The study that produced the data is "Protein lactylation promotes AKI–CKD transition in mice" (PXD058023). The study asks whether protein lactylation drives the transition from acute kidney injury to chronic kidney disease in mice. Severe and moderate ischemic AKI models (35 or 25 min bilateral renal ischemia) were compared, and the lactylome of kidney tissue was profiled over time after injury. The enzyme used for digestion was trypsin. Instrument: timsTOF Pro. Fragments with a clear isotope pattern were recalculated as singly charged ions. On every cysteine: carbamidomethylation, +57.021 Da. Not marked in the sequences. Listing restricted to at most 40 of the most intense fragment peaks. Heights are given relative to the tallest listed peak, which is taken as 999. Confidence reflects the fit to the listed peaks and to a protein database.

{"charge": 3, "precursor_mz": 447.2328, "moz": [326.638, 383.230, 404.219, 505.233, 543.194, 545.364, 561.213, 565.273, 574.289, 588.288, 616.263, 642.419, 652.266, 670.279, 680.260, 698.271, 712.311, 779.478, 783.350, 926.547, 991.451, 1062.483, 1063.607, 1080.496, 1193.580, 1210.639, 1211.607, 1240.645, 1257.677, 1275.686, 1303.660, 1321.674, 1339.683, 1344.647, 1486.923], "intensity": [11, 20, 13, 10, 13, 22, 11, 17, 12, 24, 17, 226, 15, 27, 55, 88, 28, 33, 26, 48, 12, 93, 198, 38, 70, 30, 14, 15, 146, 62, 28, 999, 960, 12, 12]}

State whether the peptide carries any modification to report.
Yes, this peptide has oxidation on M2 and hydroxyisobutyrylation on K7.

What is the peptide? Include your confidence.
EM(+15.99)HFHPK(+86.04)ALK [0.90]

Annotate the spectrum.
545.364 [y(4)] | 642.419 [y(5) +P] | 779.478 [y(6) +H] | 926.547 [y(7) +F] | 1063.607 [y(8) +H] | 1210.639 [y(9) +M(+15.99)] | 404.219 [y(9)+++] | 561.213 [b(4)] | 698.271 [b(5) +H] | 505.233 [b(7)++ +PK(+86.04)] | 1080.496 [b(8) +A] | 1193.580 [b(9) +L] | 680.260 [b(5)-H2O] | 991.451 [b(7)-H2O] | 1062.483 [b(8)-H2O] | 588.288 [b(9)-H2O++] | 670.279 [a(5)] | 1339.683 [precursor] | 383.230 [int. PK(+86.04)A]